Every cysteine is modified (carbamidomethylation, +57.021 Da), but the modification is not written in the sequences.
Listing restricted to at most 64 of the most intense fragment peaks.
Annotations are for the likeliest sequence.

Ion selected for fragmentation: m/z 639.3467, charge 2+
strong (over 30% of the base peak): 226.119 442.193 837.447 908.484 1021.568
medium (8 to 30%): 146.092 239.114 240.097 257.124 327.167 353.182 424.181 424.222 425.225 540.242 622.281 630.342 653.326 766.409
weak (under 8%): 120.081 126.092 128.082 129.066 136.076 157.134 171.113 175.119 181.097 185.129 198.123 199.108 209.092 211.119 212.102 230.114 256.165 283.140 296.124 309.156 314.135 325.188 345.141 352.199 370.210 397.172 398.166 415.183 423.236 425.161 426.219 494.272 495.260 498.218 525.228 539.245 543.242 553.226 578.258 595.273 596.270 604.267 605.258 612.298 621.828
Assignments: y1+ +R = 175.119, y4+ +DSY = 540.242, y5+ +I = 653.326, y5++ = 327.167, y6+ +L = 766.409, y7+ +A = 837.447, y8+ +A = 908.484, y9+ +L = 1021.568, b2+ +QQ = 257.124, b3+ +L = 370.210, b2-H2O+ = 239.114, b2-NH3+ = 240.097, b3-H2O+ = 352.199, b3-NH3+ = 353.182, b4-H2O+ = 423.236, b4-NH3+ = 424.222, b5-H2O+ = 494.272, b5-NH3+ = 495.260, prec-H2O++ = 630.342, internal-LA-CO = 157.134, internal-LA = 185.129, internal-LAA = 256.165, immonium Y = 136.076
Top candidate: QQLAALIDSYR, probability 0.99
Chemical formula: C56H92N16O18; Calculated mass: 1276.6776 Da; Order not fixed by the main ion series: D8-Y10

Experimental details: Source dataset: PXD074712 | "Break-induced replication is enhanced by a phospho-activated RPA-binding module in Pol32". Species in the dataset: Escherichia coli and Saccharomyces cerevisiae. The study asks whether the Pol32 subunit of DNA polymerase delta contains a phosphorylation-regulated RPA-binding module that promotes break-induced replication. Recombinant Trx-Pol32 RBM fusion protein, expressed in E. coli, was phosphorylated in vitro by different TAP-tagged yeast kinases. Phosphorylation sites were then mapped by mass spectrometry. Recorded for this sample: material: recombinant Trx-Pol32 RBM (aa 248-264) fusion protein expressed in E. coli; treatment: in vitro kinase reaction with TAP-tagged Cdc5. Proteolytic enzyme: trypsin. Setup: Orbitrap Exploris 480, HCD.